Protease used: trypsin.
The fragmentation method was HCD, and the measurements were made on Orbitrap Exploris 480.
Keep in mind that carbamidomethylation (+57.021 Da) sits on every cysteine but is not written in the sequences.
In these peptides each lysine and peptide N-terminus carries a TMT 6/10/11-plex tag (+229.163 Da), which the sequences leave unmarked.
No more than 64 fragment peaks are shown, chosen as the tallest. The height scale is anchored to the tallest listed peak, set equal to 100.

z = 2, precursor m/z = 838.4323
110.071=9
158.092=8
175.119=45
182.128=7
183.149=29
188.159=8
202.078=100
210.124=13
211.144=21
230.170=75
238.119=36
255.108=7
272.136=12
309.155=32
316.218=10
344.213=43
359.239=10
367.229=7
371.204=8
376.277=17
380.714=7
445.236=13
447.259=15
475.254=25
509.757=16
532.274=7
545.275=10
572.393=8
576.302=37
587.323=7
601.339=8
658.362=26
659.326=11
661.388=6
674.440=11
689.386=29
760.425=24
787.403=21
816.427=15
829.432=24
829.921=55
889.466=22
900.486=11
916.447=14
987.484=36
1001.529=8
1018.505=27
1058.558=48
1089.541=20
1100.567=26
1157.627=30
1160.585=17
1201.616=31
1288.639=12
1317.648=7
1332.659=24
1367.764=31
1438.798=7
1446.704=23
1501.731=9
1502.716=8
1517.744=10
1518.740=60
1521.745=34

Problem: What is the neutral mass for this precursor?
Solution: By the relation M = (m/z − 1.00728) × 2, M is 1674.850 Da.

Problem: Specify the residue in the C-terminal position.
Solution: R, that is, arginine.

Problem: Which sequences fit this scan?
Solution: NMTIAEQ(+0.98)AAQVNR
How sure: confident, 99%
Next best: none found

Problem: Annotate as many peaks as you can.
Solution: y1-NH3 (158.09); y1 (175.12); cleaved tag (230.17); y2-NH3 (272.14); a1 (316.22); b1 (344.21); y3-NH3 (371.20); a2 (447.26); b2 (475.25); b3 (576.30); y5 (587.32); y6 (658.36); a4 (661.39); b4 (689.39); b5 (760.43); y7 (787.40); precursor-H2O 2+ (829.43); precursor-NH3 2+ (829.92); b6 (889.47); y8 (916.45); y9 (987.48); b7 (1018.51); b8 (1089.54); y10 (1100.57); b9 (1160.59); y11 (1201.62); b10 (1288.64); y12 (1332.66)

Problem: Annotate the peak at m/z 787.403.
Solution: Ion y7 is the peak at m/z 787.403: the last 7 residues (QAAQVNR), charge 1+.

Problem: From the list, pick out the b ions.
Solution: b1, b2, b3, b4, b5, b6, b7, b8, b9 and b10.

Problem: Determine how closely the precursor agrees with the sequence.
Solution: Compared with the calculated m/z (838.4354), the error amounts to -3.7 ppm.

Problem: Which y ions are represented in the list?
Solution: y1, y5, y6, y7, y8, y9, y10, y11 and y12.